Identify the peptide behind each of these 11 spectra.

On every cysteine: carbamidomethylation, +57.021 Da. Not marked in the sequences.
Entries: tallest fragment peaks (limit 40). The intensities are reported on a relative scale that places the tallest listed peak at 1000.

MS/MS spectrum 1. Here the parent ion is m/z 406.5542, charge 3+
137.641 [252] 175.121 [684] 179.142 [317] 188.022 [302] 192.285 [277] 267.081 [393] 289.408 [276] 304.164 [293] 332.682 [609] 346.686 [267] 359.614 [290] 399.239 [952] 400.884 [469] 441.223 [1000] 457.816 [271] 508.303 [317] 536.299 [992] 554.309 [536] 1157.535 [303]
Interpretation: RLEHQLHER (almost certain)
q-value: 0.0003
Measured neutral mass: 1216.641 Da
Peak identities: 175.121 y1, 304.164 y2, 332.682 b5++, 399.239 b3, 400.884 prec-NH3+++, 441.223 y3, 508.303 a4, 536.299 b4, 554.309 y4

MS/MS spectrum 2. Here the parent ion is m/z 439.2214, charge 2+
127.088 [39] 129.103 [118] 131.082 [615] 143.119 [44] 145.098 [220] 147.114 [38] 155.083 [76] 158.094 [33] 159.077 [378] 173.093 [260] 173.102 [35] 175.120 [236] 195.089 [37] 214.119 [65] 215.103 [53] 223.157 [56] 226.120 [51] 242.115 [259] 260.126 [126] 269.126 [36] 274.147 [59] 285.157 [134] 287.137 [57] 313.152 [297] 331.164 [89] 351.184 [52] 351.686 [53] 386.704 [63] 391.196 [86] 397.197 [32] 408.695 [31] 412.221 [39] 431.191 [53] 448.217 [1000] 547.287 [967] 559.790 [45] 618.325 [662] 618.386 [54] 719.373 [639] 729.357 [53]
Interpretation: SATAVGSER (almost certain)
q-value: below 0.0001
Measured neutral mass: 876.428 Da
Peak identities: 131.082 a2, 145.098 int AT-CO, 155.083 int AT-H2O, 158.094 y1-NH3, 159.077 b2, 173.093 int AT, 175.120 y1, 242.115 b3-H2O, 260.126 b3, 274.147 y5++, 287.137 y2-NH3, 313.152 b4-H2O, 331.164 b4, 351.184 y7-H2O++, 386.704 y8-H2O++, 391.196 y3, 412.221 b5-H2O, 431.191 y4-NH3, 448.217 y4, 547.287 y5, 618.325 y6, 719.373 y7

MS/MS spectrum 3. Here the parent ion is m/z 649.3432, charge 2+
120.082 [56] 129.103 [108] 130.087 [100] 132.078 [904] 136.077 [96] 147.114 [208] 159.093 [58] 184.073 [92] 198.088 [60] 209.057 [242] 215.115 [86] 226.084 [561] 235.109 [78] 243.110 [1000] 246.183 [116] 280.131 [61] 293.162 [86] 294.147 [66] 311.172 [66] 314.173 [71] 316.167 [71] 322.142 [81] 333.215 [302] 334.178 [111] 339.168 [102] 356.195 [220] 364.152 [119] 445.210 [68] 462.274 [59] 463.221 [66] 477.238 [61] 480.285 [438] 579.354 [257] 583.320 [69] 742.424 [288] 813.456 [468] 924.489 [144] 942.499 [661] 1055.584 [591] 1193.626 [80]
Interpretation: NQLEAYVFSVK (almost certain)
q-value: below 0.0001
Measured neutral mass: 1296.672 Da
Peak identities: 120.082 immonium F, 129.103 y1-H2O, 130.087 y1-NH3, 136.077 immonium Y, 147.114 y1, 215.115 a2, 226.084 b2-NH3, 235.109 int AY, 243.110 b2, 246.183 y2, 314.173 int LEA, 333.215 y3, 334.178 int AYV, 339.168 b3-NH3, 356.195 b3, 364.152 int EAY, 462.274 y4-H2O, 463.221 int EAYV, 477.238 int LEAY, 480.285 y4, 579.354 y5, 583.320 y10-H2O++, 742.424 y6, 813.456 y7, 924.489 y8-H2O, 942.499 y8, 1055.584 y9

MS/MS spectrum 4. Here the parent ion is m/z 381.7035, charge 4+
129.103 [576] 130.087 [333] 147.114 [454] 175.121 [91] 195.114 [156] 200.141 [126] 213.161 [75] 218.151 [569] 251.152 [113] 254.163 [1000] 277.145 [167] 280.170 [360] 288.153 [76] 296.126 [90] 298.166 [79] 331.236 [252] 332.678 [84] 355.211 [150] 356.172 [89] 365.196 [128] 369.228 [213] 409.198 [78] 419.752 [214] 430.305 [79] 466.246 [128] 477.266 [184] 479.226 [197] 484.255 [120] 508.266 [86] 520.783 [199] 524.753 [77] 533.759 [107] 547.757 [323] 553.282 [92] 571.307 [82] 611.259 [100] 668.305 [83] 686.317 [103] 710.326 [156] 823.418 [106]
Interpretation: RPETSDDRHVLAK (almost certain)
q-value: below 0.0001
Measured neutral mass: 1522.785 Da
Peak identities: 129.103 y1-H2O, 130.087 y1-NH3, 147.114 y1, 200.141 y2-H2O, 213.161 int VL, 218.151 y2, 254.163 b2, 277.145 b5-H2O++, 280.170 y7+++, 331.236 y3, 355.211 a3, 365.196 b3-H2O, 409.198 int DRH, 419.752 y7++, 430.305 y4, 466.246 b4-H2O, 477.266 y8++, 479.226 b8++, 484.255 b4, 508.266 int DRHV, 520.783 y9++, 547.757 b9++, 553.282 b5-H2O, 571.307 y10++, 668.305 b6-H2O, 686.317 b6

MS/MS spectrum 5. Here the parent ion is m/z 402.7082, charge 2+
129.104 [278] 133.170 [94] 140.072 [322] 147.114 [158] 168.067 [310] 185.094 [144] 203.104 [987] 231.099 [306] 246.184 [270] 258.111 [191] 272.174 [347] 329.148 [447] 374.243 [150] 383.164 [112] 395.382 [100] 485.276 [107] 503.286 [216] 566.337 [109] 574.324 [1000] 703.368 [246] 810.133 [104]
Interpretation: TEAEQVK (almost certain)
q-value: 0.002
Measured neutral mass: 803.402 Da
Peak identities: 129.104 y1-H2O, 147.114 y1, 203.104 a2, 231.099 b2, 246.184 y2, 258.111 int EQ, 329.148 int AEQ, 374.243 y3, 485.276 y4-H2O, 503.286 y4, 574.324 y5, 703.368 y6

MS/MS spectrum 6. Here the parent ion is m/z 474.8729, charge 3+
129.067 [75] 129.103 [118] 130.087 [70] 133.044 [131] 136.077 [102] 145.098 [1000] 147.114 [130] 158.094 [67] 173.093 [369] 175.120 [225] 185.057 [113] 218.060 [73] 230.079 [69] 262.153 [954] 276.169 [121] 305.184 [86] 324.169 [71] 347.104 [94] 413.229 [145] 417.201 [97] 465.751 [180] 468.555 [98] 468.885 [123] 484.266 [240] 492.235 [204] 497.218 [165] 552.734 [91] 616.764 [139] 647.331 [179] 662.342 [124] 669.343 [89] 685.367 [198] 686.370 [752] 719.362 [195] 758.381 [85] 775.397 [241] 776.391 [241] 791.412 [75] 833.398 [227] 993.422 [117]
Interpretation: TAQECGEYAHTR (almost certain)
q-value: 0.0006
Measured neutral mass: 1421.597 Da
Peak identities: 133.044 immonium C(cam), 136.077 immonium Y, 145.098 a2, 158.094 y1-NH3, 173.093 b2, 175.120 y1, 218.060 int CG, 276.169 y2, 324.169 y5++, 347.104 int ECG, 413.229 y3, 417.201 y7++, 484.266 y4, 497.218 y8++, 552.734 y9-H2O++, 616.764 y10-H2O++, 647.331 y5, 833.398 y7, 993.422 y8

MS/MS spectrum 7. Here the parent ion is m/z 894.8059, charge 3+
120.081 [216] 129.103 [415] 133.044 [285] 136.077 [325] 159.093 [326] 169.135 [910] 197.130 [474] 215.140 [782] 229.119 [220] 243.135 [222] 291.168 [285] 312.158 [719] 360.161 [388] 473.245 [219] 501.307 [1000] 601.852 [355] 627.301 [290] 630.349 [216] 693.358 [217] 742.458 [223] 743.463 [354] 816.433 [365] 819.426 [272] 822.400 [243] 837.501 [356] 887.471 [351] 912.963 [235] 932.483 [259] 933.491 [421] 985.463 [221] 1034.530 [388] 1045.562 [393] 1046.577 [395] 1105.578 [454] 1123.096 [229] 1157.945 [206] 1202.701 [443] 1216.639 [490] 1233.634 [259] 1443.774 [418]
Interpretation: EIPVDSVEIKEPIQAFAWEPIGSK (highly likely)
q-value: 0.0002
Measured neutral mass: 2681.396 Da
Peak identities: 120.081 immonium F, 129.103 y1-H2O, 159.093 immonium W, 215.140 a2, 243.135 b2, 291.168 y3, 312.158 int PVD, 501.307 y5, 627.301 int PVDSVE, 630.349 y6, 816.433 y7, 887.471 y8, 1034.530 y9, 1105.578 y10, 1216.639 b22-NH3++, 1233.634 y11, 1443.774 y13

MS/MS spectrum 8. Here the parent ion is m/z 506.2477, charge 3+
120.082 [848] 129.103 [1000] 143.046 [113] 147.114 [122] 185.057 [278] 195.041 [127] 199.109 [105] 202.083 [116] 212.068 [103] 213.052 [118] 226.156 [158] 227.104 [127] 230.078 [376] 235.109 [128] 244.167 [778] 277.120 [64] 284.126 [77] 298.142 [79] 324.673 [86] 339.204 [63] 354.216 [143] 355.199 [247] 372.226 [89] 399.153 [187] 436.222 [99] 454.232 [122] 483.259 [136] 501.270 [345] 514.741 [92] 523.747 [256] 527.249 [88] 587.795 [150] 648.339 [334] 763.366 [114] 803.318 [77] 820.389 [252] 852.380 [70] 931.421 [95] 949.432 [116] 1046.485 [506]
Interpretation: DNLKPEGDFEQPK (almost certain)
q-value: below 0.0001
Measured neutral mass: 1515.721 Da
Peak identities: 120.082 immonium F, 129.103 y1-H2O, 147.114 y1, 199.109 int PE-CO, 202.083 a2, 212.068 b2-H2O, 213.052 b2-NH3, 226.156 y2-H2O, 227.104 int PE, 230.078 b2, 244.167 y2, 277.120 int FE, 284.126 int PEG, 324.673 y5++, 354.216 y3-H2O, 355.199 y3-NH3, 372.226 y3, 399.153 int PEGD, 454.232 b4-NH3, 483.259 y4-H2O, 501.270 y4, 514.741 y9-H2O++, 523.747 y9++, 587.795 y10++, 648.339 y5, 763.366 y6, 820.389 y7, 852.380 b8-NH3, 931.421 y8-H2O, 949.432 y8, 1046.485 y9

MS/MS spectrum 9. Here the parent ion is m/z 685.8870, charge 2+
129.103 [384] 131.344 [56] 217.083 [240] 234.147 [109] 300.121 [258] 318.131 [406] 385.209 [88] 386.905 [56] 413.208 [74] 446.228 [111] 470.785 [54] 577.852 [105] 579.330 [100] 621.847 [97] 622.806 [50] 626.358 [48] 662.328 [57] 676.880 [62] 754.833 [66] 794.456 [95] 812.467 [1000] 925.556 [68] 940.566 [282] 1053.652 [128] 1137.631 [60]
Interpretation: TDTIKPLRPDSK (almost certain)
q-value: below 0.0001
Measured neutral mass: 1369.759 Da
Peak identities: 129.103 y1-H2O, 217.083 b2, 234.147 y2, 300.121 b3-H2O, 318.131 b3, 413.208 b4-H2O, 446.228 y4, 470.785 y8++, 577.852 y10++, 579.330 int PLRPD, 626.358 y11-H2O++, 676.880 prec-H2O++, 794.456 y7-H2O, 812.467 y7, 925.556 b8, 940.566 y8, 1053.652 y9, 1137.631 b10

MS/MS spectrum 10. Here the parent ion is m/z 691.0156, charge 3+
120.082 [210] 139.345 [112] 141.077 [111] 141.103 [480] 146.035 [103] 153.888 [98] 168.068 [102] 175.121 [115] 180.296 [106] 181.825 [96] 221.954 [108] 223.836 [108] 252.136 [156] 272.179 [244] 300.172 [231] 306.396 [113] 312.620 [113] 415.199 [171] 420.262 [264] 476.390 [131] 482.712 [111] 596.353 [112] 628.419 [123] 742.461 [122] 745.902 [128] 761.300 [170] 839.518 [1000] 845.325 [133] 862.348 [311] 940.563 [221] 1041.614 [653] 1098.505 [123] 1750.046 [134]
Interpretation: IWDMSDNPATTPNQLVLR (almost certain)
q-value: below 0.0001
Measured neutral mass: 2070.025 Da
Peak identities: 175.121 y1, 272.179 a2, 300.172 b2, 415.199 b3, 420.262 y7++, 596.353 y11-H2O++, 628.419 y5, 742.461 y6, 839.518 y7, 845.325 b7-NH3, 862.348 b7, 940.563 y8, 1041.614 y9

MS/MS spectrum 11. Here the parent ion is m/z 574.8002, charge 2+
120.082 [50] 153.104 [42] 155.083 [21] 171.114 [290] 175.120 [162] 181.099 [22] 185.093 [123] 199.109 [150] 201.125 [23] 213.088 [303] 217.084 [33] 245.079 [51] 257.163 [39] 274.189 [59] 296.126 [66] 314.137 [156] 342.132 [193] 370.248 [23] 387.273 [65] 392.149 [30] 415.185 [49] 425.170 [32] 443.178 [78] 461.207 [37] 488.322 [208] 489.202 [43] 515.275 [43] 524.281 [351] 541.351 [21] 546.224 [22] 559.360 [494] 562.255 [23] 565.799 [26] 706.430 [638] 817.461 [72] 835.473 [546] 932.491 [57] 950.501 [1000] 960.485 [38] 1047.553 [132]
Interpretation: TPDEFATIVR (almost certain)
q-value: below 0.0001
Measured neutral mass: 1147.586 Da
Peak identities: 120.082 immonium F, 171.114 a2, 175.120 y1, 181.099 b2-H2O, 185.093 int PD-CO, 199.109 b2, 213.088 int PD, 217.084 int DE-CO, 245.079 int DE, 257.163 y2-NH3, 274.189 y2, 296.126 b3-H2O, 314.137 b3, 342.132 int PDE, 370.248 y3-NH3, 387.273 y3, 392.149 int DEF, 415.185 a4, 425.170 b4-H2O, 443.178 b4, 488.322 y4, 489.202 int PDEF, 515.275 y9-H2O++, 524.281 y9++, 541.351 y5-H2O, 559.360 y5, 565.799 prec-H2O++, 706.430 y6, 817.461 y7-H2O, 835.473 y7, 932.491 y8-H2O, 950.501 y8, 1047.553 y9

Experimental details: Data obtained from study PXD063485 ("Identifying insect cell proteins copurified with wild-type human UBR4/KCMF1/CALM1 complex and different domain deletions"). The sample originates from Trichoplusia ni. Conditions of this sample: strain: High Five cells; material: purified recombinant human UBR4/KCMF1/CALM1 complex with copurified insect proteins; extract: HisTrap affinity and size-exclusion purification. enzyme=trypsin. Mass spectrometer Orbitrap Exploris 480, fragmentation HCD.